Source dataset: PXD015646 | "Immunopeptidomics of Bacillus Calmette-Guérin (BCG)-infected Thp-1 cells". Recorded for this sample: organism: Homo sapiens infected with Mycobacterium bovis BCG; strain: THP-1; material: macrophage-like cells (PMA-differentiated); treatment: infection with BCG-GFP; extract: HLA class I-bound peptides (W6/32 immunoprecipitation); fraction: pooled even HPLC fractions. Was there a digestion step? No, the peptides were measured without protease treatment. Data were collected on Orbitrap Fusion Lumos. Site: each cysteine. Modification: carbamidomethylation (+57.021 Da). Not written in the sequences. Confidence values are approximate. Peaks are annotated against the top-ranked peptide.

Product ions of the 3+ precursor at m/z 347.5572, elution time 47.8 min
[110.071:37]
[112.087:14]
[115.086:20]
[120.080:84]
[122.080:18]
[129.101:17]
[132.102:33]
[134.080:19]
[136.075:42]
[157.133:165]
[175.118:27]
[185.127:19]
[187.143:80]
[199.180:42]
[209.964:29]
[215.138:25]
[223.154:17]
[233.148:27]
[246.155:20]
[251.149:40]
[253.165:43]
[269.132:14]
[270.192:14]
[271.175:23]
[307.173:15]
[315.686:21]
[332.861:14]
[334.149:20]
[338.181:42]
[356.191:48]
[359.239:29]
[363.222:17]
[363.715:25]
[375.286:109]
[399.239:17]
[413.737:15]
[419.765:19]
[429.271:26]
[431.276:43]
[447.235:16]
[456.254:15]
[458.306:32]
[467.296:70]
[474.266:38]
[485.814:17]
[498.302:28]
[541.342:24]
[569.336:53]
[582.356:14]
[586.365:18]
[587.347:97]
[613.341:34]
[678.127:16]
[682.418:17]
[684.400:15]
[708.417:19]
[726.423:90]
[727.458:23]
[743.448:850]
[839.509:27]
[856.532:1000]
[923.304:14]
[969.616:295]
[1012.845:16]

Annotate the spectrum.
y1 132.102 | y3 359.239 | y4 458.306 | y5 587.347 | y6 743.448 | y7 856.532 | y8 969.616 | b2 185.127 | b6 682.418 | y2-H2O 270.192 | y2-NH3 271.175 | y5-H2O 569.336 | y6-NH3 726.423 | y6-H2O++ 363.222 | y6-NH3++ 363.715 | y7-NH3 839.509 | y7-H2O++ 419.765 | a2 157.133 | int. REVA 456.254 | int. LREV 498.302 | imm R-NH3 112.087

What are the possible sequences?
ALLREVARL
Certainty: 98%

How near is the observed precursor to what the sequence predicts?
Theory gives m/z 347.5573; the error is then -0.4 ppm.

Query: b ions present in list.
b2 and b6.